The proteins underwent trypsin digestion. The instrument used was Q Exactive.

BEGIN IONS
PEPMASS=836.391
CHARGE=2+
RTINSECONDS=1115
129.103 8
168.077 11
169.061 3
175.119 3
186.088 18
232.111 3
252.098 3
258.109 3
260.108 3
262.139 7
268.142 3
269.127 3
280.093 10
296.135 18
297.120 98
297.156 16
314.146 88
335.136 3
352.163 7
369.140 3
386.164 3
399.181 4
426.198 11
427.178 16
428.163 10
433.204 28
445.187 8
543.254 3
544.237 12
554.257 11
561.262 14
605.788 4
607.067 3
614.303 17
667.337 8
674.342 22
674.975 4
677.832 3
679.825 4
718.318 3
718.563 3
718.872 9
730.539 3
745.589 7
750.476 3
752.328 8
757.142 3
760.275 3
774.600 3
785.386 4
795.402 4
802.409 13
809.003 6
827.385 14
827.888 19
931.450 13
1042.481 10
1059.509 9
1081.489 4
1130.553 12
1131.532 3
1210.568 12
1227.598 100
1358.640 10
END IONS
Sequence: QGQMPAQEQLQGNDK
Reliability: 0.99
Calculated mass: 1670.7682 Da
Backbone bonds with an ion: 11 of 14
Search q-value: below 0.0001
Measured neutral mass: 1670.767 Da
Residues the ladder does not order: Q1-G2, G12-N13, D14-K15
Interpreted peaks:
ion	m/z
y1-H2O+	129.103
b2-H2O+	168.077
b2-NH3+	169.061
b2+	186.088
internal QM-CO	232.111
internal QE	258.109
internal QM	260.108
y2+	262.139
b3-H2O+	296.135
b3-NH3+	297.120
internal PAQ	297.156
b3+	314.146
internal PAQE	426.198
b4-H2O+	427.178
b4-NH3+	428.163
y4+	433.204
b4+	445.187
y5-H2O+	543.254
y5-NH3+	544.237
internal PAQEQ	554.257
y5+	561.262
y11-NH3++	605.788
y11++	614.303
internal PAQEQL	667.337
y6+	674.342
y12++	679.825
y7-NH3+	785.386
y7+	802.409
parent-H2O++	827.385
parent-H2O++ isotope	827.888
y8+	931.450
y9-NH3+	1042.481
y9+	1059.509
y10+	1130.553
y11-NH3+	1210.568
y11+	1227.598
y12+	1358.640